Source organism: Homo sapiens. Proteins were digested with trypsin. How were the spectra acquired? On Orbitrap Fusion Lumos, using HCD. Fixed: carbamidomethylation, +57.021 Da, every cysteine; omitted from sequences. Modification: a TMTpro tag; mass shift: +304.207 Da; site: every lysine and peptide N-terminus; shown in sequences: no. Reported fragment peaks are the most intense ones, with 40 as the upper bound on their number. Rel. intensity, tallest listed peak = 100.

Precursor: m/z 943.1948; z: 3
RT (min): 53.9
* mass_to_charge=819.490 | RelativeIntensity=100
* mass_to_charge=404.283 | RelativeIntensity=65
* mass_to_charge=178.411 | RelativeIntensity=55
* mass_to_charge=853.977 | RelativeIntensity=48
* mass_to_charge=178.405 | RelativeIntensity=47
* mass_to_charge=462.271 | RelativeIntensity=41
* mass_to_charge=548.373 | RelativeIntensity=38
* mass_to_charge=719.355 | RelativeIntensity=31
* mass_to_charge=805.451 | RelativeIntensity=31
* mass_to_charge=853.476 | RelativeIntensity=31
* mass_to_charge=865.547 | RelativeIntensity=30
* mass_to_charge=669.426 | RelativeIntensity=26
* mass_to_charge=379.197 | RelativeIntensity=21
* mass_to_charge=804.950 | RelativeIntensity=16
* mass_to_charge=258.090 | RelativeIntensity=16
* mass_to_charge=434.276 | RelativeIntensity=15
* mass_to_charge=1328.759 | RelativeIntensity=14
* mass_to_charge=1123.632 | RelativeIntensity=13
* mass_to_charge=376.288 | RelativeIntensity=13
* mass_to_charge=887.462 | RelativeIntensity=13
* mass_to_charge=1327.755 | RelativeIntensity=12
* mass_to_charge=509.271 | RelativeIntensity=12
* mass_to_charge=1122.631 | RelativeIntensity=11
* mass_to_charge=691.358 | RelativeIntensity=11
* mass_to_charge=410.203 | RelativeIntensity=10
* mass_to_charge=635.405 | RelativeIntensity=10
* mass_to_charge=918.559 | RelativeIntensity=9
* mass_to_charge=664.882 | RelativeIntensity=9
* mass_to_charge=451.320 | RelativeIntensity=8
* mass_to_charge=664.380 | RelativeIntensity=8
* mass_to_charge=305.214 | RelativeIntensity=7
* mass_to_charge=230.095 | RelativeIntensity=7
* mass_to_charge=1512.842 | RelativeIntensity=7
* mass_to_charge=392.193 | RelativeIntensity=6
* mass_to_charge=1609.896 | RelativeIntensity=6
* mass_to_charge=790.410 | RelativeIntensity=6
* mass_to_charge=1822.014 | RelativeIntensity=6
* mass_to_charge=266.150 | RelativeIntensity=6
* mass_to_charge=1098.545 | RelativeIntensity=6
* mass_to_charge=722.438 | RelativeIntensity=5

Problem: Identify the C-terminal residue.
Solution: Lysine, K.

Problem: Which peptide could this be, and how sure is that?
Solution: VPPAPVPCPPPSPGPSAVPSSPK (0.99)

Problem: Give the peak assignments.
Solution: {"819.490": "y5", "404.283": "b1", "853.977": "y15 2+ isotope", "462.271": "int. PPAPV", "548.373": "y2", "805.451": "y14 2+ isotope", "853.476": "y15 2+", "865.547": "b6", "669.426": "b4", "379.197": "int. PPPS", "804.950": "y14 2+", "258.090": "int. PC", "1328.759": "y11 isotope", "1123.632": "b8 isotope", "376.288": "a1", "1327.755": "y11", "509.271": "int. PGPSAV", "1122.631": "b8", "410.203": "int. PGPSA", "635.405": "y3", "918.559": "y6", "664.882": "y11 2+ isotope", "451.320": "y1", "664.380": "y11 2+", "305.214": "cleaved tag", "230.095": "int. PC-CO", "266.150": "int. PPA", "722.438": "y4"}

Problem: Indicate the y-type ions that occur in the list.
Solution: y1, y2, y3, y4, y5, y6, y11, y14 and y15.

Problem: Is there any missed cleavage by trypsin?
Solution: No missed sites.

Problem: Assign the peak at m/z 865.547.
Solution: The peak at m/z 865.547 is assigned to b6, which represents the first 6 residues (VPPAPV), charge 1+.

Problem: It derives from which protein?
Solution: BAG family molecular chaperone regulator 3 (BAG3, O95817), residues 366 to 388.